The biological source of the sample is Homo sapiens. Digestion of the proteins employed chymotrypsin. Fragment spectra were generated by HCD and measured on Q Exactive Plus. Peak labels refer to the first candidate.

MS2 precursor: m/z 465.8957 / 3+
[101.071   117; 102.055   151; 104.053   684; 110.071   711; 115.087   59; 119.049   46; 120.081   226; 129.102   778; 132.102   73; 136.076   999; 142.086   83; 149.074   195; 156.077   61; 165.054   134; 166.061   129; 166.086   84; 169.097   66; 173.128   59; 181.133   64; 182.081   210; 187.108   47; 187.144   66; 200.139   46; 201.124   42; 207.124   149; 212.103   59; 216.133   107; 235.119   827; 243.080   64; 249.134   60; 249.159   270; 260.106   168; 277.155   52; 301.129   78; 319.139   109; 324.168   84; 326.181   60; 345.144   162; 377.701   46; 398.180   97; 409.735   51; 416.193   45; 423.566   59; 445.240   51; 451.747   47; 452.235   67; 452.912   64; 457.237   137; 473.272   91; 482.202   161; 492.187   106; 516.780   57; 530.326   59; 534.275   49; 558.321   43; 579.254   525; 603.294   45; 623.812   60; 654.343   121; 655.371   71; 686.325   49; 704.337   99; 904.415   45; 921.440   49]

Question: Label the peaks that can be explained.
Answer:
mz,ion
182.08,y1
345.14,y2
482.20,y3
579.25,y4
921.44,y7
260.11,b2
603.29,b5
704.34,b6
904.42,y7-NH3
623.81,y10-H2O++
243.08,b2-NH3
686.33,b6-H2O
319.14,a3
207.12,int. PH-CO
216.13,int. SK
235.12,int. PH
301.13,int. HY
398.18,int. PHY
445.24,int. SKQT
101.07,Imm-Q
104.05,Imm-M
110.07,Imm-H
136.08,Imm-Y

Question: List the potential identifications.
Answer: MQSKQTIPHYY
How sure: confident

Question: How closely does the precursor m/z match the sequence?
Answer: By calculation the m/z is 465.8957, which means an error of 0.0 ppm.